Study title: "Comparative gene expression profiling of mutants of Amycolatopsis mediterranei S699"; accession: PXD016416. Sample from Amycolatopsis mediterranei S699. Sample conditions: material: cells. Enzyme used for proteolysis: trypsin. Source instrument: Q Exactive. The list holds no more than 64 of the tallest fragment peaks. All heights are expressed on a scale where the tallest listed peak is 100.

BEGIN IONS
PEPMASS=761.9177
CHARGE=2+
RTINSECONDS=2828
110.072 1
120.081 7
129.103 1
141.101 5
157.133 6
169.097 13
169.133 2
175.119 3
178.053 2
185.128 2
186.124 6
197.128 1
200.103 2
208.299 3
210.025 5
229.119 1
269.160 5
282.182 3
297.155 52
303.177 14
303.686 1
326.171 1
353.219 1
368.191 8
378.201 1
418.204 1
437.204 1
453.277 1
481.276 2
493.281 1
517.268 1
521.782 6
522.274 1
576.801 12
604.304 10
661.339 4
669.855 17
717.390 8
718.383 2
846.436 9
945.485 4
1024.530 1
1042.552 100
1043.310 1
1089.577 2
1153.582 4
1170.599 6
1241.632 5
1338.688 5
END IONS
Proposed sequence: ALPAQPVEISVDGAR
Reliability: 0.99
Lower-ranked matches: n/a
Share of listed intensity explained: 86%
Protein: Beta sliding clamp (RAM_00010, A0A9R0NQ05)
Organism: Amycolatopsis mediterranei
Stretches of unproven order: A1-L2, G13-A14
Assigned peaks:
175.12  y1 +R
303.18  y3 +GA
418.20  y4 +D
517.27  y5 +V
604.30  y6 +S
717.39  y7 +I
846.44  y8 +E
945.49  y9 +V
1042.55  y10 +P
521.78  y10(2+)
1170.60  y11 +Q
1241.63  y12 +A
1338.69  y13 +P
669.86  y13(2+)
185.13  b2 +AL
282.18  b3 +P
353.22  b4 +A
481.28  b5 +Q
1024.53  y10-H2O
1153.58  y11-NH3
576.80  y11-H2O(2+)
661.34  y13-NH3(2+)
157.13  a2
141.10  int(PA-CO)
169.10  int(PA)
169.13  int(PV-CO)
197.13  int(PV)
200.10  int(AQ)
229.12  int(VE)
297.16  int(PAQ)
326.17  int(PVE)